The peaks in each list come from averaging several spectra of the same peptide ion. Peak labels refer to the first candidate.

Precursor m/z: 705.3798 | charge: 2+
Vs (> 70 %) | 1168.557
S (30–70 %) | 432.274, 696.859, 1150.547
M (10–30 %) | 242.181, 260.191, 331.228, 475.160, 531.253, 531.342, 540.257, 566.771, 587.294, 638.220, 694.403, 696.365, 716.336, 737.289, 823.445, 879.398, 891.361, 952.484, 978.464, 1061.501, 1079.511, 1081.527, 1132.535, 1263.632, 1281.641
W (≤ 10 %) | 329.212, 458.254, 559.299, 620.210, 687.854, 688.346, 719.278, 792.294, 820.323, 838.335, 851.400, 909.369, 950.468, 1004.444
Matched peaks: 260.191 [y2], 331.228 [y3], 432.274 [y4], 531.342 [y5], 694.403 [y6], 823.445 [y7], 952.484 [y8], 1081.527 [y9], 1168.557 [y10], 1281.641 [y11], 242.181 [b2], 329.212 [b3], 458.254 [b4], 587.294 [b5], 716.336 [b6], 879.398 [b7], 978.464 [b8], 1079.511 [b9], 540.257 [b9^2], 1150.547 [b10], 1263.632 [b11], 1061.501 [b9-H2O], 531.253 [b9-H2O^2], 1132.535 [b10-H2O], 566.771 [b10-H2O^2], 559.299 [a5], 688.346 [a6], 851.400 [a7], 950.468 [a8], 696.365 [precursor-H2O^2], 696.859 [precursor-NH3^2], 475.160 [internal SEEE]
Proposed sequence: KISEEEYVTAIK (confident)
Calculated mass: 1408.7450 Da; Order taken from the database: none

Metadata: Taxonomy: Zea mays. Fragmentation by CID.